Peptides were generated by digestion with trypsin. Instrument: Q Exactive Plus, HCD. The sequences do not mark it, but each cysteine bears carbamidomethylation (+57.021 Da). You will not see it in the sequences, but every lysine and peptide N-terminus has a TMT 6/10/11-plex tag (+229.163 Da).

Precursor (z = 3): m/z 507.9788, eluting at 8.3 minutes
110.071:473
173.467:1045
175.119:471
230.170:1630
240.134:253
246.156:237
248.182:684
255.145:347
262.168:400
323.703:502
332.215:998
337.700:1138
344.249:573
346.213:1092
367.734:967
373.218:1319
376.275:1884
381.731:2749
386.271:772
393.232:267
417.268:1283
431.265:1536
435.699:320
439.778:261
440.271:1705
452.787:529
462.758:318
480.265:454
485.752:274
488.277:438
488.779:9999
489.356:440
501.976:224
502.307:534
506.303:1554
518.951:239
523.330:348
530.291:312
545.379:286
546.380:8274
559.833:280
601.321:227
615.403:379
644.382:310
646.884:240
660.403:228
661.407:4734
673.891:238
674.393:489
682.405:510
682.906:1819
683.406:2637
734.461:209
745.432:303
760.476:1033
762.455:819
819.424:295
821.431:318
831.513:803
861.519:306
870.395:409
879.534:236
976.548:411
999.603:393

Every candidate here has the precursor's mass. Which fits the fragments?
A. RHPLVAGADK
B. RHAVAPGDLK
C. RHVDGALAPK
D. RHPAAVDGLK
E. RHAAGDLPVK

D, peptide RHPAAVDGLK. Looking at matched b and y ions, we get 6 for A, 9 for B, 5 for C, 17 for D and 5 for E.

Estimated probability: 0.99
Ion assignments: 376.275 is y1, 489.356 is y2, 546.380 is y3, 661.407 is y4, 760.476 is y5, 831.513 is y6, 999.603 is y8, 386.271 is b1, 523.330 is b2, 262.168 is b2^2, 346.213 is b4^2, 762.455 is b5, 381.731 is b5^2, 861.519 is b6, 431.265 is b6^2, 976.548 is b7, 488.779 is b7^2, 644.382 is y4-NH3, 559.833 is y9-H2O^2, 506.303 is b2-NH3, 674.393 is b4-NH3, 337.700 is b4-NH3^2, 745.432 is b5-NH3, 373.218 is b5-NH3^2, 480.265 is b7-NH3^2, 734.461 is a5, 501.976 is p-H2O^3, 502.307 is p-NH3^3, 240.134 is int(PAA), 110.071 is immonium H, 230.170 is intact tag